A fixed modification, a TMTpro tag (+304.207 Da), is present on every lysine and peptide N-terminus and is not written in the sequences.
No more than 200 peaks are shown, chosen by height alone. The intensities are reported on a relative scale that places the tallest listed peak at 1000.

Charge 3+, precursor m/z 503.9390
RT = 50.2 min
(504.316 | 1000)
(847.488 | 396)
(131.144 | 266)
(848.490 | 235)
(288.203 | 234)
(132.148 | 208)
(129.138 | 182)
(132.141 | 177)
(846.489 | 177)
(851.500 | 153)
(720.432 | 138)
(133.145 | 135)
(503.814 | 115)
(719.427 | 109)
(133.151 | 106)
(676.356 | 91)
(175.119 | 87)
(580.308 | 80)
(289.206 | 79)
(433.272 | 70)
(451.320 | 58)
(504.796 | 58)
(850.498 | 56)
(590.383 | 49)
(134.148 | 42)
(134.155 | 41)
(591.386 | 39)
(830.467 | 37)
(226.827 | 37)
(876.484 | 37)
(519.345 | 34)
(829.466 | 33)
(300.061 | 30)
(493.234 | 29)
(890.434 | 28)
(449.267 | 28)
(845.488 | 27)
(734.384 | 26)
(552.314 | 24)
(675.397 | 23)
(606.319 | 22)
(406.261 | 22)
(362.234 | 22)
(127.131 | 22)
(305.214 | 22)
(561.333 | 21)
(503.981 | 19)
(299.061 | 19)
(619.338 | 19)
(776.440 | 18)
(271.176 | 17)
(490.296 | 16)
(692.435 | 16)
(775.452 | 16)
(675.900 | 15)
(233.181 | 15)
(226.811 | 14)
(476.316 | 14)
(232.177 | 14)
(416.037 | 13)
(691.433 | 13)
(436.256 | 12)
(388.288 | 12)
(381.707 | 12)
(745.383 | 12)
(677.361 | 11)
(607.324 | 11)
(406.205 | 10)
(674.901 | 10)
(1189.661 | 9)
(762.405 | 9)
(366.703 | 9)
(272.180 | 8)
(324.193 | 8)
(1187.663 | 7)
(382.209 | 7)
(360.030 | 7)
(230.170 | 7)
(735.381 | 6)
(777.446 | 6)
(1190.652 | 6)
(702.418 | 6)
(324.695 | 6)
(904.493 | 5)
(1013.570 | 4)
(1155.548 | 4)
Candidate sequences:
- SGMPVQISSGSR (90%)
Formula: C56[13C]7H109N17[15N]2O21S | Calculated mass: 1508.7942 Da | Error: +0.7 ppm | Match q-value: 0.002 | Observed mass: 1508.795 Da | Residues the ladder does not order: S1-G2, P4-V5, S9-S11
Fragment ions: 127.131 reporter | 129.138 reporter | 131.144 reporter | 132.141 reporter | 132.148 reporter | 133.145 reporter | 133.151 reporter | 134.148 reporter | 134.155 reporter | 175.119 y1 | 305.214 whole tag | 406.205 y4 | 449.267 b2 | 493.234 y5 | 552.314 a3 | 580.308 b3 | 606.319 y6 | 607.324 y6 iso1 | 734.384 y7 | 904.493 b6

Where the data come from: The digest was prepared with trypsin. Acquired on Orbitrap Fusion Lumos.